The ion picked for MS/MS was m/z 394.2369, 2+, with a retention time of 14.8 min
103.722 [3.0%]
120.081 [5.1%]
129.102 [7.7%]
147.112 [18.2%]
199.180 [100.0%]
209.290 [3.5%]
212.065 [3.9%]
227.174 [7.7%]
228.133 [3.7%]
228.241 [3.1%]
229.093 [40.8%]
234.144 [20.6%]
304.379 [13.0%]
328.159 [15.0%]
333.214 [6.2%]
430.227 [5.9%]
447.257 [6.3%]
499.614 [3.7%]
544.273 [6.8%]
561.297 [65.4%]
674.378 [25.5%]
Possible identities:
1. LINNVSK (very high)
Modifications: none | Formula: C34H62N10O11 | Calculated mass: 786.4600 Da | Mass error: -0.9 ppm | Intensity explained: 90% | Backbone bonds with an ion: 6 of 6 | Neutral mass: 786.459 Da
Matched peaks: 129.10 is y_1-H2O, 147.11 is y_1, 199.18 is a_2, 227.17 is b_2, 228.13 is internal IN, 229.09 is internal NN, 234.14 is y_2, 328.16 is internal NNV, 333.21 is y_3, 430.23 is y_4-NH3, 447.26 is y_4, 544.27 is y_5-NH3, 561.30 is y_5, 674.38 is y_6

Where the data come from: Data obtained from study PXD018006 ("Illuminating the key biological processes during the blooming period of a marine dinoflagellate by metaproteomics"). The sample originates from Prorocentrum donghaiense. Metaproteomic comparison of field-collected cells of the bloom-forming marine dinoflagellate Prorocentrum donghaiense at non-bloom, mid-bloom and late-bloom stages, asking how high biomass growth is sustained under low CO2 and inorganic nutrients. The deposited runs appear to be high-pH fractions of peptide samples. The sample: material: cells (field phytoplankton); setting: coastal sea, dinoflagellate bloom area; extract: tryptic peptides, high-pH reversed-phase fraction. Peptides were produced with trypsin as the protease. Acquisition details: instrument Q Exactive HF, fragmentation HCD.